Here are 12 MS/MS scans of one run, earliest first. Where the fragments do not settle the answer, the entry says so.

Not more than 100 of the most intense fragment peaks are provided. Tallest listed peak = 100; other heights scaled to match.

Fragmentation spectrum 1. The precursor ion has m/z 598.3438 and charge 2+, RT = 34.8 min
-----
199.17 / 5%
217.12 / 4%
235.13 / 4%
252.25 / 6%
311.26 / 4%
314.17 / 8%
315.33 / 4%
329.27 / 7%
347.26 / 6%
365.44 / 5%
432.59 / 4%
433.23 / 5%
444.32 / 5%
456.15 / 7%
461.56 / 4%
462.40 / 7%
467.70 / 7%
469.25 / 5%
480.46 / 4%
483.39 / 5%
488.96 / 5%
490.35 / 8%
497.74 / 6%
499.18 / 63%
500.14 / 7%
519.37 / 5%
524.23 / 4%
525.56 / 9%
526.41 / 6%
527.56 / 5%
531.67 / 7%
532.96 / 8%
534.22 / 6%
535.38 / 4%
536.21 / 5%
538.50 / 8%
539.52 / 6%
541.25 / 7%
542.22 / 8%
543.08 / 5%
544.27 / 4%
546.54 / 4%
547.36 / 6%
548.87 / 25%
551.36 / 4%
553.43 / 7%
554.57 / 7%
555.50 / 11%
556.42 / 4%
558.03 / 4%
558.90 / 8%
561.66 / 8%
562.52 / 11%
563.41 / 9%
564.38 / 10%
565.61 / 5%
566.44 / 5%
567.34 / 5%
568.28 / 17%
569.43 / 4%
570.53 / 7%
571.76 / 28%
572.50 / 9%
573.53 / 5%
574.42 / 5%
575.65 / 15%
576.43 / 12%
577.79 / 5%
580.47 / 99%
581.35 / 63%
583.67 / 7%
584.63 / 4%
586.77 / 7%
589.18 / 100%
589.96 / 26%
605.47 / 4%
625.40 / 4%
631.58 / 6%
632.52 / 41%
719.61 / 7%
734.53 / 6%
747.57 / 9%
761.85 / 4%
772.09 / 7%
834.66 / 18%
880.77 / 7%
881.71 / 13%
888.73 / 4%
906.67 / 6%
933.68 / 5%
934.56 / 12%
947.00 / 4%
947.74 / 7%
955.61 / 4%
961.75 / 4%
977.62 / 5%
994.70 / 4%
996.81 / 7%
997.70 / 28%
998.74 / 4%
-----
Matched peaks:
632.52 y5
747.57 y6 +D
834.66 y7 +S
997.70 y8 +Y
499.18 y8 2+
548.87 y9 2+ +V
199.17 b2 +VV
564.38 b5 +YSD
994.70 b9-NH3
589.18 prec-H2O 2+
998.74 y8 M+1
Possible peptides:
- VVYSDPTLK(+8.01)R(+10.01): confident, 99%
Modifications: a heavy SILAC label on K9 and a heavy SILAC label on R10
Cleavages seen: 5 of 9

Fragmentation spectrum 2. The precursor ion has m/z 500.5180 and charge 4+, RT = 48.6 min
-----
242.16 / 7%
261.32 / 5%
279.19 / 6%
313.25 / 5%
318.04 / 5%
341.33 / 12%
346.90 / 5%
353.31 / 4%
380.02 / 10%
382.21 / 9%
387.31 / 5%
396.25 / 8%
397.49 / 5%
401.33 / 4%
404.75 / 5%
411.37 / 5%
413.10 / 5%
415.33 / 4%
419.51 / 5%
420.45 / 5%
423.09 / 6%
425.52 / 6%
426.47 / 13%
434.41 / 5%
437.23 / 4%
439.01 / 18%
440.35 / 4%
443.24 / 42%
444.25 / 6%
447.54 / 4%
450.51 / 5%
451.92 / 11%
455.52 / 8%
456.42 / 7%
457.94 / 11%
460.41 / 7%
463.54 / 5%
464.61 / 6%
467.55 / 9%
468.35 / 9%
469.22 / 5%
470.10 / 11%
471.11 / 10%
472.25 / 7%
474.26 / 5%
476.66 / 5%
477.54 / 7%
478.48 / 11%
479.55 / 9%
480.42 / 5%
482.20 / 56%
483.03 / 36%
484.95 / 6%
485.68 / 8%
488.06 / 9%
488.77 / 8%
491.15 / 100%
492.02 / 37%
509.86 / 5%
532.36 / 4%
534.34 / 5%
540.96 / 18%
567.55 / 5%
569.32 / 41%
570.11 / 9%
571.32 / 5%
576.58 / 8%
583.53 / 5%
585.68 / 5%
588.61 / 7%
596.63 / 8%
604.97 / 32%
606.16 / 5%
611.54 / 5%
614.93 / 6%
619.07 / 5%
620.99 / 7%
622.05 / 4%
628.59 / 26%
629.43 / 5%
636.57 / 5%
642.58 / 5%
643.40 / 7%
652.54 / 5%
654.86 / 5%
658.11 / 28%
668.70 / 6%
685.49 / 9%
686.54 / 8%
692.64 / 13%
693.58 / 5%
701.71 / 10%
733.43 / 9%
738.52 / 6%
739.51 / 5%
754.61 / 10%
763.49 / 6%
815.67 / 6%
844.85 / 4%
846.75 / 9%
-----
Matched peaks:
443.24 y7 2+
491.15 y8 2+ +P
540.96 y9 2+ +V
604.97 y10 2+ +Q
313.25 b2 +(+57.02)-RV
Possible peptides:
- (+57.02)-RVGGSNYQVPVEVRPER: possible, 55%

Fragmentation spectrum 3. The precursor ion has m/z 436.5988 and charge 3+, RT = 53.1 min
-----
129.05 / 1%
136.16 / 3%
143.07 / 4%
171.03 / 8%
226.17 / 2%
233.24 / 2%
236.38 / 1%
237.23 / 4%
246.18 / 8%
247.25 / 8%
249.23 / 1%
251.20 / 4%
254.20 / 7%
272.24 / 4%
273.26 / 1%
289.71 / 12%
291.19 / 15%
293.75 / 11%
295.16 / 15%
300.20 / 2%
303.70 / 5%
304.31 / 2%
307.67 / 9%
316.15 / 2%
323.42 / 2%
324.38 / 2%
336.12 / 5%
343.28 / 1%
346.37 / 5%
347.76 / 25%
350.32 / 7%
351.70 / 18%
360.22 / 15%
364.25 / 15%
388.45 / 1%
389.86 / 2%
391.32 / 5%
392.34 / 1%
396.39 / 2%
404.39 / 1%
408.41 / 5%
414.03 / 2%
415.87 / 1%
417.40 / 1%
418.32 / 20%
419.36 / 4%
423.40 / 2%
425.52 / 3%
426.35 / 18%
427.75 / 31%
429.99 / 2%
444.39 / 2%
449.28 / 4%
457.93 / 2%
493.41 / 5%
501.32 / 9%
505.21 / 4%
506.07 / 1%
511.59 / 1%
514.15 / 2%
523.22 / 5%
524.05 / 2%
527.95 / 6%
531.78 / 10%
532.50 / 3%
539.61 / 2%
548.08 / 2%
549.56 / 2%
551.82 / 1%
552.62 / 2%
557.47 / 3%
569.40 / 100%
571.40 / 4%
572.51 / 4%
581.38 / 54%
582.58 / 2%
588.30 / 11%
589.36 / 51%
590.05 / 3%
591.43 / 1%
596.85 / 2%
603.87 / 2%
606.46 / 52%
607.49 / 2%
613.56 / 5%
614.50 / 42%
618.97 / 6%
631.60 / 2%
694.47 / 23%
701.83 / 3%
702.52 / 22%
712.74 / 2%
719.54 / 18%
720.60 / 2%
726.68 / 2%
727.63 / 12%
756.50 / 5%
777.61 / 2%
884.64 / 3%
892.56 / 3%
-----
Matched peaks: none
Possible peptides: unknown

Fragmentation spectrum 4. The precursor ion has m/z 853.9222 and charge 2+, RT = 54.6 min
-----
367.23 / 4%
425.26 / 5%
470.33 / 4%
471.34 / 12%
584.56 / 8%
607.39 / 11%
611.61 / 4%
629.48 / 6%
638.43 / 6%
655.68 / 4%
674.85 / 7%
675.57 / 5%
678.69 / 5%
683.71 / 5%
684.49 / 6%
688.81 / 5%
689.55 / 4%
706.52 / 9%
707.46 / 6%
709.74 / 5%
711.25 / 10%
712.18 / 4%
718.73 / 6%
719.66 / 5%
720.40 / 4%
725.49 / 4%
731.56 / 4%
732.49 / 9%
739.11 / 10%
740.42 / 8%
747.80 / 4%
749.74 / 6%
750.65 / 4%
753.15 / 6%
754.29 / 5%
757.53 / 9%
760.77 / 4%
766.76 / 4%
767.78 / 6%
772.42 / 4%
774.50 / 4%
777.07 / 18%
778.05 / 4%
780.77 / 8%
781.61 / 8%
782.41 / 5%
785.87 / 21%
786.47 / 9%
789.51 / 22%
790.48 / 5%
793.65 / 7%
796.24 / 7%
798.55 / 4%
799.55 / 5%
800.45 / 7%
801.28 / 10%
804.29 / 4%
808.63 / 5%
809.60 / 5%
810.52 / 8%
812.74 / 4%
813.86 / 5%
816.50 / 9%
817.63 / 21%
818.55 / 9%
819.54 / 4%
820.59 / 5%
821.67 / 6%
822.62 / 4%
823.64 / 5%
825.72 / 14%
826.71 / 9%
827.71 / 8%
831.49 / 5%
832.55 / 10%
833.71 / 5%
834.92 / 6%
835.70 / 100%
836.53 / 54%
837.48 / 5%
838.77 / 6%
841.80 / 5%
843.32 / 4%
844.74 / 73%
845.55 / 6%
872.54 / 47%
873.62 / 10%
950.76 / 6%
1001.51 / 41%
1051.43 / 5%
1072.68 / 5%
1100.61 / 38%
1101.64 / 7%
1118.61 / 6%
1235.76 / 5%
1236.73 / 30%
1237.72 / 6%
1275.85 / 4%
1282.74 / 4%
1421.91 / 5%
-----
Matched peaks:
471.34 y4
607.39 y5 +K(+8.01)
706.52 y6 +V
835.70 y7 +E
1282.74 y11
425.26 b3 +R(+10.01)EE
757.53 b6 +NFA
872.54 b7 +D
1001.51 b8 +E
1100.61 b9 +V
1236.73 b10 +K(+8.01)
1421.91 b12 +GQ
777.07 b13 2+ +M
689.55 y6-NH3
817.63 y7-H2O
740.42 b6-NH3
844.74 prec-H2O 2+
836.53 y7 M+1
873.62 b7 M+1
1101.64 b9 M+1
1237.72 b10 M+1
Possible peptides:
- R(+10.01)EENFADEVK(+8.01)GQMK(+8.01): confident, 99%
Modifications: a heavy SILAC label on R1, a heavy SILAC label on K10 and a heavy SILAC label on K14
Cleavages seen: 8 of 13

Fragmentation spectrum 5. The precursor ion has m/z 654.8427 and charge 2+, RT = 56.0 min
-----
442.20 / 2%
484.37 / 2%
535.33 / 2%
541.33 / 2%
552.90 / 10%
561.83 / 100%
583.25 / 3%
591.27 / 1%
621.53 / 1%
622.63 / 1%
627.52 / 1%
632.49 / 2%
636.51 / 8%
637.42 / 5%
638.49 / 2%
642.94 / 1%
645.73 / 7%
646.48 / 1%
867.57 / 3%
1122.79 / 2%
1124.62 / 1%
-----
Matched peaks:
484.37 y4
583.25 y5 +V
867.57 y8 +GNI
1122.79 y11 +PGT
561.83 y11 2+
1124.62 b12
552.90 y11-H2O 2+
645.73 prec-H2O 2+
Possible peptides:
- GEPGTGNIVEAVR(+10.01): probable, 90%
Modifications: a heavy SILAC label on R13
Cleavages seen: 5 of 12

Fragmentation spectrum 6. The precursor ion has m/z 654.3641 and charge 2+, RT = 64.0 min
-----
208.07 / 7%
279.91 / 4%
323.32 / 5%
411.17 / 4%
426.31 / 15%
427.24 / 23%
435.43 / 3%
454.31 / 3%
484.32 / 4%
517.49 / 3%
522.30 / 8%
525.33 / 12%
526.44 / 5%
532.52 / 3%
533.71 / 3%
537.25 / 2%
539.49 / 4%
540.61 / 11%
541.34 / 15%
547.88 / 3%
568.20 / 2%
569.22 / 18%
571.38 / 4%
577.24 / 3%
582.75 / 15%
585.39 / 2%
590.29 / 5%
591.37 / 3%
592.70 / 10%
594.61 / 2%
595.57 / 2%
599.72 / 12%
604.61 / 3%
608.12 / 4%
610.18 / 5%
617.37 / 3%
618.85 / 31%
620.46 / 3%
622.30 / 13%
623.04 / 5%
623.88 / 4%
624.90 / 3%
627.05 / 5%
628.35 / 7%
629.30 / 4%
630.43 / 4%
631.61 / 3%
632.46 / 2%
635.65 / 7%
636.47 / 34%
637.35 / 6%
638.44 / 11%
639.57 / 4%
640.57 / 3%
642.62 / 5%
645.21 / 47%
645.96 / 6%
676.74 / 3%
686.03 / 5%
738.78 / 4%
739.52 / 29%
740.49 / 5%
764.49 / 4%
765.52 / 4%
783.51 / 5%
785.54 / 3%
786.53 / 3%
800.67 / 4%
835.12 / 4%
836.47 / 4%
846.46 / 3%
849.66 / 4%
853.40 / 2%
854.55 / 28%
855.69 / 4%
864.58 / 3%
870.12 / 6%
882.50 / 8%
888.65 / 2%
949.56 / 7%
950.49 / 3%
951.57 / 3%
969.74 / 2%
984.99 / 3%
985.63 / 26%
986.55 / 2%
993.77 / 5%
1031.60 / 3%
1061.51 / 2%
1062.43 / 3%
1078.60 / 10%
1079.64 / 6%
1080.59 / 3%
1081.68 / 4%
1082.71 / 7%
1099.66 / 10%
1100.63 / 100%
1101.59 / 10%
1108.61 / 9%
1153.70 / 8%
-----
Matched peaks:
426.31 y4
525.33 y5 +V
638.44 y6 +I
739.52 y7 +T
854.55 y8 +D
985.63 y9 +M
1100.63 y10 +D
618.85 y11 2+ +K(+8.01)
454.31 b4
569.22 b5 +D
783.51 b7 +TI
882.50 b8 +V
1153.70 b11 +SLA
620.46 y6-H2O
541.34 a5
645.21 prec-H2O 2+
526.44 y5 M+1
639.57 y6 M+1
740.49 y7 M+1
855.69 y8 M+1
986.55 y9 M+1
1101.59 y10 M+1
Possible peptides:
- AK(+8.01)DMDTIVSLAK(+8.01): confident, 99%
Modifications: a heavy SILAC label on K2 and a heavy SILAC label on K12
Cleavages seen: 9 of 11

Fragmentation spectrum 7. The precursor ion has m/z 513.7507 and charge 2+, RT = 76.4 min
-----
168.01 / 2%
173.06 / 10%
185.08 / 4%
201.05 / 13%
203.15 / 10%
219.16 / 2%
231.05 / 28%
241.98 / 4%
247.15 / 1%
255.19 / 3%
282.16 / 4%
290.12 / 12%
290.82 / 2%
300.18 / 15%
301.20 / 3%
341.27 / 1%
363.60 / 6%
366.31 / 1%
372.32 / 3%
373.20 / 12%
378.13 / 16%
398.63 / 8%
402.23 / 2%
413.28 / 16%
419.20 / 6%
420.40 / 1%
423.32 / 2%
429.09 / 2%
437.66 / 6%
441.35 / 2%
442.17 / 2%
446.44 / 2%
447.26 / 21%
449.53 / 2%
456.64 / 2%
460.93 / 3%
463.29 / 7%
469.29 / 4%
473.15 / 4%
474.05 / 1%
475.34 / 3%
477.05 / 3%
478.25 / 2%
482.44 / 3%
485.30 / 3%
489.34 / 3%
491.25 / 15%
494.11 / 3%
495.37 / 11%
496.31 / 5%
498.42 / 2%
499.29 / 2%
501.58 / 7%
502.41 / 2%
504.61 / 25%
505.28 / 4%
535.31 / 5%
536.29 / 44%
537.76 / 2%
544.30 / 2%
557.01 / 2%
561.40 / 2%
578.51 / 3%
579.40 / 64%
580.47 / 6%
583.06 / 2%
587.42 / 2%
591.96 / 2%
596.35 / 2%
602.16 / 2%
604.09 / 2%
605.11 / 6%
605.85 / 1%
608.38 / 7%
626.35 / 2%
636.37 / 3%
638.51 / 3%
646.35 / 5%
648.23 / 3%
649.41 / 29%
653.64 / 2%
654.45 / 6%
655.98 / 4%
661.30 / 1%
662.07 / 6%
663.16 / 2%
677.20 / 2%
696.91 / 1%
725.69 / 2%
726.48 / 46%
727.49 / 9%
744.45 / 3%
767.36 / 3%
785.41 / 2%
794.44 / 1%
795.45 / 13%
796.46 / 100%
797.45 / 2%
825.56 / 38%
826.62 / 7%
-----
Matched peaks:
185.08 y1 +R(+10.01)
373.20 y3 +MG
536.29 y4 +Y
649.41 y5 +L
796.46 y6 +F
398.63 y6 2+
231.05 b2 +TE
378.13 b3 +F
491.25 b4 +L
654.45 b5 +Y
785.41 b6 +M
473.15 b4-H2O
636.37 b5-H2O
767.36 b6-H2O
203.15 a2
626.35 a5
504.61 prec-H2O 2+
474.05 b4-H2O M+1
797.45 y6 M+1
Possible peptides:
- TEFLYMGR(+10.01): confident, 99%
Modifications: a heavy SILAC label on R8
Cleavages seen: 6 of 7

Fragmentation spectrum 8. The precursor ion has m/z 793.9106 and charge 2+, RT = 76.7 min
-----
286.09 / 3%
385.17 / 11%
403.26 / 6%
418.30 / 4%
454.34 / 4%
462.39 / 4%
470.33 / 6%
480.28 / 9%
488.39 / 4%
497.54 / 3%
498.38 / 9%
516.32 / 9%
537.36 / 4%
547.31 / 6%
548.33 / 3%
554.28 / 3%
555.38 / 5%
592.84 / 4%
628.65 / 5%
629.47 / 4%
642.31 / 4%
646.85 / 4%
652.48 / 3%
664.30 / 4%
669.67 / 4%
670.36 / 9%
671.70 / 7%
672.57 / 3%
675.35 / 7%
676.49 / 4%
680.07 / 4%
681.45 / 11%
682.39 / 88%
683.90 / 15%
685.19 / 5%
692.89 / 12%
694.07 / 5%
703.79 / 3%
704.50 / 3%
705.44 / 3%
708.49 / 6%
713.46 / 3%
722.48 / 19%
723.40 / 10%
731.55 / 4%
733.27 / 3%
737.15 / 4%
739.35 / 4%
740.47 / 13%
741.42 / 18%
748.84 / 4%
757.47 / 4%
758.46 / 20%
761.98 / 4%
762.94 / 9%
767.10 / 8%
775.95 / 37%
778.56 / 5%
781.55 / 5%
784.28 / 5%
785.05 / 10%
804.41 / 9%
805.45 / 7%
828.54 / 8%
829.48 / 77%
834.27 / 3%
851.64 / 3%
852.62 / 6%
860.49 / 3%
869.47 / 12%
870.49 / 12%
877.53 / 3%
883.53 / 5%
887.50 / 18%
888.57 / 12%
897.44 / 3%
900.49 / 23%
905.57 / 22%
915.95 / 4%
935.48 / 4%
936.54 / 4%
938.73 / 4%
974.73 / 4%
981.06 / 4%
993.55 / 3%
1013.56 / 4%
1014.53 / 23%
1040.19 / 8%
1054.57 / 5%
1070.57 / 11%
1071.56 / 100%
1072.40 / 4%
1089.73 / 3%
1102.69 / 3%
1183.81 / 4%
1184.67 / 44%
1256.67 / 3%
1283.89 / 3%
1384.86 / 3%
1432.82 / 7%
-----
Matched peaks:
470.33 y4
682.39 y6 +PD
829.48 y7 +F
900.49 y8 +A
1014.53 y9 +N
1071.56 y10 +G
1184.67 y11 +I
592.84 y11 2+
1384.86 y13 +TV
692.89 y13 2+
403.26 b4
516.32 b5 +I
758.46 b8 +GNA
905.57 b9 +F
1432.82 b14
883.53 y8-NH3
1054.57 y10-NH3
683.90 y13-H2O 2+
286.09 b3-H2O
385.17 b4-H2O
498.38 b5-H2O
555.38 b6-H2O
670.36 b7-NH3
740.47 b8-H2O
741.42 b8-NH3
887.50 b9-H2O
488.39 a5
877.53 a9
785.05 prec-H2O 2+
888.57 b9-H2O M+1
1072.40 y10 M+1
Possible peptides:
- TTTVIGNAFPDSEVK(+8.01): confident, 99%
Modifications: a heavy SILAC label on K15
Cleavages seen: 9 of 14

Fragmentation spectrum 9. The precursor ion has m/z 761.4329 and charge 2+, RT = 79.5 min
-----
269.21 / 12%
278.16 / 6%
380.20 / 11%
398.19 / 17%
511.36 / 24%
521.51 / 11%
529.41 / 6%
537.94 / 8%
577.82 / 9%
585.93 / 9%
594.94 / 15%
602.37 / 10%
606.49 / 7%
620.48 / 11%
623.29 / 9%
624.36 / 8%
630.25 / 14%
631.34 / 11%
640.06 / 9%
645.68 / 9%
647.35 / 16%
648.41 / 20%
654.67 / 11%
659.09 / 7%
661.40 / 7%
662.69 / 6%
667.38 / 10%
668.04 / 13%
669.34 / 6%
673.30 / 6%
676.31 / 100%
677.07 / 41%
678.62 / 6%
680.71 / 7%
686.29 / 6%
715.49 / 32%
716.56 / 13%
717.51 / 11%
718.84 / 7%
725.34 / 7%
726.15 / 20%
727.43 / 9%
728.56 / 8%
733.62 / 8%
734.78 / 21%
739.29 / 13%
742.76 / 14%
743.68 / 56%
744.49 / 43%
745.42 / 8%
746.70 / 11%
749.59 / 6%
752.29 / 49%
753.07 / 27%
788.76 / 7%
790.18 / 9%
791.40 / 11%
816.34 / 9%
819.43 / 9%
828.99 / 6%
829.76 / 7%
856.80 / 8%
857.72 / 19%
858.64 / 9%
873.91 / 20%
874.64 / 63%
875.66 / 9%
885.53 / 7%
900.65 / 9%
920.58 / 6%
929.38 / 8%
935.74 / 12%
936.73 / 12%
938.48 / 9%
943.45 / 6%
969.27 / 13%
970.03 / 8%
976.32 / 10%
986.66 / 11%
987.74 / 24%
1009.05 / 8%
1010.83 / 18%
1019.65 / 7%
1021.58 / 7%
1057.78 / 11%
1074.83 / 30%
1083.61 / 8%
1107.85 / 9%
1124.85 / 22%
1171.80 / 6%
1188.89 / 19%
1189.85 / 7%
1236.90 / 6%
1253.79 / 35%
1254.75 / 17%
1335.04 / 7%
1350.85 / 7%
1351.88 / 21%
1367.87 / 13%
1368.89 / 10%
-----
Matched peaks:
269.21 y2 +NK(+8.01)
398.19 y3 +E
511.36 y4 +L
874.64 y7 +LNK(+8.01)
987.74 y8 +I
1074.83 y9 +S
537.94 y9 2+
1188.89 y10 +N
594.94 y10 2+
1351.88 y11 +Y
676.31 y11 2+
726.15 y12 2+ +V
648.41 b6
1124.85 b10
1253.79 b11 +E
1367.87 b12 +N
1171.80 y10-NH3
1236.90 b11-NH3
1350.85 b12-NH3
620.48 a6
752.29 prec-H2O 2+
1189.85 y10 M+1
1254.75 b11 M+1
1368.89 b12 M+1
Possible peptides:
- AVYNSILNK(+8.01)LENK(+8.01): confident, 99%
Modifications: a heavy SILAC label on K9 and a heavy SILAC label on K13
Cleavages seen: 10 of 12

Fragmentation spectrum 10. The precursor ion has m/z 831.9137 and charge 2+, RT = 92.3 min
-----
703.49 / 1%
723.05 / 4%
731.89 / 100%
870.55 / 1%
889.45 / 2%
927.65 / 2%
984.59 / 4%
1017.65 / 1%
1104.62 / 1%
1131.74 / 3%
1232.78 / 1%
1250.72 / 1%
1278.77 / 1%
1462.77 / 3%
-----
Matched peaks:
870.55 y9
984.59 y11 +GG
1131.74 y12 +F
1462.77 y15 +PSF
731.89 y15 2+
1250.72 b13
723.05 y15-H2O 2+
1232.78 b13-H2O
Possible peptides:
- TVPSFFGGSADLAGSNK(+8.01): probable, 90%
Modifications: a heavy SILAC label on K17
Cleavages seen: 5 of 16

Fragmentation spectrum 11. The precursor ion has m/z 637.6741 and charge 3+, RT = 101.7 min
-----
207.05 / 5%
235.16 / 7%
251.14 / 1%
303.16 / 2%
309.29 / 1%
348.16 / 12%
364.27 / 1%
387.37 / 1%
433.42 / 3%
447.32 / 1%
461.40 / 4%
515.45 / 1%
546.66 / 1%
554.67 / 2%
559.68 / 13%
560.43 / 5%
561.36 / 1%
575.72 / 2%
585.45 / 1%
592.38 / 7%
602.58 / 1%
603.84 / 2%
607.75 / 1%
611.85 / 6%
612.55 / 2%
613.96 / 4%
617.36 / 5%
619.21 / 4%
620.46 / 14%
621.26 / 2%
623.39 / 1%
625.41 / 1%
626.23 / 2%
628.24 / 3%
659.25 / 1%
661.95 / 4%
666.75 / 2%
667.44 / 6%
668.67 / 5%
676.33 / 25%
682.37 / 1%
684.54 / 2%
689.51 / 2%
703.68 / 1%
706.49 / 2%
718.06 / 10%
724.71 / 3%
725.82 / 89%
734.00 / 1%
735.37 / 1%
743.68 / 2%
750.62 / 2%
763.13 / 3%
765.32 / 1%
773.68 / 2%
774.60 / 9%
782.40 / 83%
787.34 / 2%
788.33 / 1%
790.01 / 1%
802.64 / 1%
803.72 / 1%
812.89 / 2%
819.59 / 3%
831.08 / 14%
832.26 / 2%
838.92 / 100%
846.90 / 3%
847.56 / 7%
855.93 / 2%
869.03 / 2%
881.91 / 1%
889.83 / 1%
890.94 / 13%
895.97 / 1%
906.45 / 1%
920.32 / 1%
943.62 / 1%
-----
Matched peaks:
611.85 y10 2+
676.33 y11 2+ +E
725.82 y12 2+ +V
782.40 y13 2+ +L
838.92 y14 2+ +L
559.68 y14 3+
235.16 b2 +AY
348.16 b3 +L
461.40 b4 +L
667.44 y11-H2O 2+
207.05 a2
Possible peptides:
- AYLLVEPDLTFDK(+8.01)NEK(+8.01): probable, 90%
Modifications: a heavy SILAC label on K13 and a heavy SILAC label on K16
Cleavages seen: 5 of 15

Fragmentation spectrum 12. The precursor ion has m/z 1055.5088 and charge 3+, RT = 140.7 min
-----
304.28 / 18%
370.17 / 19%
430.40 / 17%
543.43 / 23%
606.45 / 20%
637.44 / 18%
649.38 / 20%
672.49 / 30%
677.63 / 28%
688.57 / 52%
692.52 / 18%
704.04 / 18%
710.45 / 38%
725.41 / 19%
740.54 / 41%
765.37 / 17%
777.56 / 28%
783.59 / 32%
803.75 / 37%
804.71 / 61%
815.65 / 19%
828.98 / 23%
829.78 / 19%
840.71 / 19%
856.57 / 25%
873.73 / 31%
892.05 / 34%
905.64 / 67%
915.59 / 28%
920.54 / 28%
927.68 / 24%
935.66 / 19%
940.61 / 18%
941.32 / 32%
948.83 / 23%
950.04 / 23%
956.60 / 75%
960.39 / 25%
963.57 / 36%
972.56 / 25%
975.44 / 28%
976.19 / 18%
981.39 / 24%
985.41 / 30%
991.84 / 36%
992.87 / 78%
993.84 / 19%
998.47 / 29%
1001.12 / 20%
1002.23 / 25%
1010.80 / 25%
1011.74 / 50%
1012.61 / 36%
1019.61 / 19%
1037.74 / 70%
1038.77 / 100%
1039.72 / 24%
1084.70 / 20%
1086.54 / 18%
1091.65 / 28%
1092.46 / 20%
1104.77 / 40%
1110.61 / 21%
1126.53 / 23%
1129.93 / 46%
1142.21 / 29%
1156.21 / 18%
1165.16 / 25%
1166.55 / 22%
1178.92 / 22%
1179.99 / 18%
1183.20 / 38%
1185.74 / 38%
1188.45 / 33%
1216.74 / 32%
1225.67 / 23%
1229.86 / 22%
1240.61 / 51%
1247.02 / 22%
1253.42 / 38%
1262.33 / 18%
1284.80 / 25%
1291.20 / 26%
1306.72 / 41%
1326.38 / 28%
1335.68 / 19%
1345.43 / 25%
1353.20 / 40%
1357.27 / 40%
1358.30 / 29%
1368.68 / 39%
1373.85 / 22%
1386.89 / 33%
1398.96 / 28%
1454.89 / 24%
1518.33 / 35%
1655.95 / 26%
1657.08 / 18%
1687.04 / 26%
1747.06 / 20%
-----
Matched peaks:
672.49 y6
1398.96 y13
963.57 y18 2+
1086.54 y20 2+ +VF
1166.55 y21 2+ +C(+57.02)
948.83 b17 2+
1247.02 b23 2+
1357.27 b25 2+ +GY
975.44 b9-H2O
Possible peptides:
- SPLEGYSVC(+57.02)VFPDSLDEGANIEIGYLPGR(+10.01): possible, 60%

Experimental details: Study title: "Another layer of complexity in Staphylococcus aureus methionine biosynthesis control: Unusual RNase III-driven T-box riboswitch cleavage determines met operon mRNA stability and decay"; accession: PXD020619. Sampled organism(s): Staphylococcus aureus subsp. aureus str. Newman. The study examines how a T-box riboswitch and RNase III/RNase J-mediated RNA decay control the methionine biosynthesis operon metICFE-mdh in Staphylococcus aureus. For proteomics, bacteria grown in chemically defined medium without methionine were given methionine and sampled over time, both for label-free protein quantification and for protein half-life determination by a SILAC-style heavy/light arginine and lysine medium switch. Protease: trypsin. Acquired with CID fragmentation. The fragment scans are low resolution (about ±0.5 m/z).